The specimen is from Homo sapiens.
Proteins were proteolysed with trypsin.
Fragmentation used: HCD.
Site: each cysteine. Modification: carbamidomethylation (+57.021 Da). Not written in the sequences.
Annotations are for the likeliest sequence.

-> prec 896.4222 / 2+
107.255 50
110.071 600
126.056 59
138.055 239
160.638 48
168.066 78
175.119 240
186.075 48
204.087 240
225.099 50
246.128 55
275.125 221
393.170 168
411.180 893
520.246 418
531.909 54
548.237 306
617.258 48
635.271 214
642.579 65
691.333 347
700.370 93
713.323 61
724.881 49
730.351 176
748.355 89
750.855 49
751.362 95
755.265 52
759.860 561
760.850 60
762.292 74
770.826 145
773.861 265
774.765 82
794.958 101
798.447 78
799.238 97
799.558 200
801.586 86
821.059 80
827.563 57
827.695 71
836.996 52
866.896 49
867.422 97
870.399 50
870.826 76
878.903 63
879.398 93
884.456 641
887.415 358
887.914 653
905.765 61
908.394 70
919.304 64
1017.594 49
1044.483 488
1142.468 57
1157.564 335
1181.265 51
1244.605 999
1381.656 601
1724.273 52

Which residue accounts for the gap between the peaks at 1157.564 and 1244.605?
That is a gap of 87.041, so it matches serine (S) (residue mass 87.032).

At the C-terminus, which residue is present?
Residue: arginine (R).

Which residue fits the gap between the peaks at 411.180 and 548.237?
The gap is 137.057, which matches histidine (H), residue mass 137.059.

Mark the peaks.
175.119  y1 +R
700.370  y6
884.456  y8 +PS
1044.483  y9 +C
1157.564  y10 +I
1244.605  y11 +S
1381.656  y12 +H
691.333  y12 2+
759.860  y13 2+ +H
411.180  b3 +CLH
548.237  b4 +H
635.271  b5 +S
748.355  b6 +I
908.394  b7 +C
867.422  y8-NH3
750.855  y13-H2O 2+
393.170  b3-H2O
617.258  b5-H2O
730.351  b6-H2O
246.128  a2
520.246  a4
887.415  p-H2O 2+
887.914  p-NH3 2+
225.099  int(HS)
275.125  int(HH)
110.071  imm. H

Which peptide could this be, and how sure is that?
CLHHSICPSPGNKER
Probability: 0.99
Alternative assignments: none

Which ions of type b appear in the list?
b3, b4, b5, b6 and b7.